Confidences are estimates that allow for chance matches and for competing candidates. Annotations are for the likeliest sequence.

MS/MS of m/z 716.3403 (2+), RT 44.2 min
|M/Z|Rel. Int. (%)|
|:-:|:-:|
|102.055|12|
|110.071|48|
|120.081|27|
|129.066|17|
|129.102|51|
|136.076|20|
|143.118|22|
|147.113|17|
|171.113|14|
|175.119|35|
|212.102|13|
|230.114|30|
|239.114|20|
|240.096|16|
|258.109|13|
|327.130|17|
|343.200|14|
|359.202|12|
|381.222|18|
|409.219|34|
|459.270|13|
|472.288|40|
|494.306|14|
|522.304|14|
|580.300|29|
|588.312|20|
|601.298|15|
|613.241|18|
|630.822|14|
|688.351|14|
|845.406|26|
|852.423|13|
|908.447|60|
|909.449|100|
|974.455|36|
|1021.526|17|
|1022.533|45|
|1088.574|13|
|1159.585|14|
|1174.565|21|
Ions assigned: {"102.055": "a1", "175.119": "y1", "230.114": "a2", "240.096": "b2-H2O", "258.109": "b2", "327.130": "b3-H2O", "459.270": "y4", "588.312": "y5", "845.406": "y7", "974.455": "y8", "1174.565": "y10"}
Leading candidate: EQSIEQEEGLNR (prob. 0.99)
Theoretical neutral mass: 1430.6638 Da | Precursor mass error: +1.6 ppm | Cleavages seen: 6 of 11 | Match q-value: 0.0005 | Measured neutral mass: 1430.666 Da | Termini: one end was not made by the enzyme

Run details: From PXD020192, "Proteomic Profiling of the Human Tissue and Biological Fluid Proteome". Species: Homo sapiens. Sample details: material: frontal cortex; clinical group: normal. Protease: trypsin. Instrument and fragmentation method: Q Exactive HF, HCD.